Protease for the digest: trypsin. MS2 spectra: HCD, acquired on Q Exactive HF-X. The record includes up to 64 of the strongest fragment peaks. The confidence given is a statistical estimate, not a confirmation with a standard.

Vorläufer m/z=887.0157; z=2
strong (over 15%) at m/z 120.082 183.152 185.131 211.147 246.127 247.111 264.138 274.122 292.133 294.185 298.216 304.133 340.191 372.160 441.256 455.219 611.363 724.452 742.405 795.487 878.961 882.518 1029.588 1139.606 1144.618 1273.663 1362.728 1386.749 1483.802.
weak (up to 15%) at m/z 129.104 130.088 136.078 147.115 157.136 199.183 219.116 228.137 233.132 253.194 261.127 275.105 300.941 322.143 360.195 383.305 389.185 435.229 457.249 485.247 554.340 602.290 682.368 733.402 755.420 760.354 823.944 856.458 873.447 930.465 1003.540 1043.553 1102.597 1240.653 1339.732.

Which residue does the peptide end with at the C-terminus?
Lysine (K)

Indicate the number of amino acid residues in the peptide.
Its length is 15 residues.

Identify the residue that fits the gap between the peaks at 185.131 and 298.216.
That is a gap of 113.085, so it matches leucine or isoleucine (L/I) (residue mass 113.084).

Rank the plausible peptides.
AILIPYVFTGFYQLK (very high)

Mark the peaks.
120.082 = Imm-F | 129.104 = y(1)-H2O | 130.088 = y(1)-NH3 | 136.078 = Imm-Y | 147.115 = y(1) | 157.136 = a(2) | 185.131 = b(2) | 298.216 = b(3) | 755.420 = y(6) | 1003.540 = y(8) | 1362.728 = y(11)

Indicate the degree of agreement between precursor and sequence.
theoretical_mz=887.0029; error=+14.4 ppm.

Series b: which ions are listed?
b2 and b3.